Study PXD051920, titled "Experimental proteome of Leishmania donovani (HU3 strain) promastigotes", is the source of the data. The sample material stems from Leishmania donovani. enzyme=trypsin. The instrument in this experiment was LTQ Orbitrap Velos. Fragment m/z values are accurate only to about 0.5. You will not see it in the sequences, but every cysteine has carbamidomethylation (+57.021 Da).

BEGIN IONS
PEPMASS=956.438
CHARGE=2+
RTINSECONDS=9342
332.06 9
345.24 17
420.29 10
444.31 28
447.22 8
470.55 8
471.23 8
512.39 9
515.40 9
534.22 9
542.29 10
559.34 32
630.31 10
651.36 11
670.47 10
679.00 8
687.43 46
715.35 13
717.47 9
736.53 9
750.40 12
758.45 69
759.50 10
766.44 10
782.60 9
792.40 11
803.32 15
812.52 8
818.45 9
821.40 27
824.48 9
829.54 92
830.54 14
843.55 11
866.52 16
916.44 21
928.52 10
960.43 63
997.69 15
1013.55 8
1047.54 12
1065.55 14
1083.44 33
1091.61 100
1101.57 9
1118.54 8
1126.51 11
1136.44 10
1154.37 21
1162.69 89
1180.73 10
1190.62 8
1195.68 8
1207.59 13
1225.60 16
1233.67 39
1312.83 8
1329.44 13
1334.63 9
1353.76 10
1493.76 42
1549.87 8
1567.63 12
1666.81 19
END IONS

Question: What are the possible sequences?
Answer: DESSPYAAMMAAQDVVAR
P(correct): 99%
Alternative assignments: none close

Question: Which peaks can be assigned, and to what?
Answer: 345.24 y3, 444.31 y4, 559.34 y5, 687.43 y6, 758.45 y7, 829.54 y8, 960.43 y9, 1091.61 y10, 1162.69 y11, 1233.67 y12, 1493.76 y14, 332.06 b3, 750.40 b7, 821.40 b8, 1083.44 b10, 1154.37 b11, 1225.60 b12, 1567.63 b15, 1666.81 b16, 542.29 y5-NH3, 670.47 y6-NH3, 812.52 y8-NH3, 803.32 b8-H2O, 1136.44 b11-H2O, 1207.59 b12-H2O, 651.36 a6, 1126.51 a11, 759.50 y7 isotope, 830.54 y8 isotope

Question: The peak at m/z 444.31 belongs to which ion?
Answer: m/z 444.31 is due to y4, that is, the last 4 residues (VVAR), charge 1+.

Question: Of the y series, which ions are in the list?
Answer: y3, y4, y5, y6, y7, y8, y9, y10, y11, y12 and y14.